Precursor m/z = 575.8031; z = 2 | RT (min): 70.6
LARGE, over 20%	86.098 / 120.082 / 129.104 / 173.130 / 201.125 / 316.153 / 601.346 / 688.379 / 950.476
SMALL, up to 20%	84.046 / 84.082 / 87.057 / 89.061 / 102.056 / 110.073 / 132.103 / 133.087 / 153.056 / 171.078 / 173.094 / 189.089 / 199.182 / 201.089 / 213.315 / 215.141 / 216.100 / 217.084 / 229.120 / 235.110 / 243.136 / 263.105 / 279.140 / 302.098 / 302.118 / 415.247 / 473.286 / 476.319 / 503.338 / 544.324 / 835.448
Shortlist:
1. SLDFSGAGQRL - confident
PTMs: none | Molecular formula: C49H79N15O17 | Precursor neutral mass: 1149.592 Da | Order not shown by the fragments: S1-L2, G8-R10
Fragment ions: y1 +L (132.103) | y4 +GQR (473.286) | y5 +A (544.324) | y6 +G (601.346) | y7 +S (688.379) | y8 +F (835.448) | y9 +D (950.476) | b2 +SL (201.125) | b3 +D (316.153) | a2 (173.130) | int(SGA) (216.100) | int(LD) (229.120) | int(FS) (235.110) | int(DF) (263.105) | Q-NH3 immonium (84.046) | L/I immonium (86.098) | F immonium (120.082)

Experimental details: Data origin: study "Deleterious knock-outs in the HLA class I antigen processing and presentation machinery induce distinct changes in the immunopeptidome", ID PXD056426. The sample comes from Homo sapiens. Recorded for this sample: strain: HAP1; material: cultured cells; extract: HLA class I immunopeptides (W6/32 immunoprecipitation). The peptides were analyzed without enzymatic digestion. Run on Q Exactive HF, fragmented with HCD.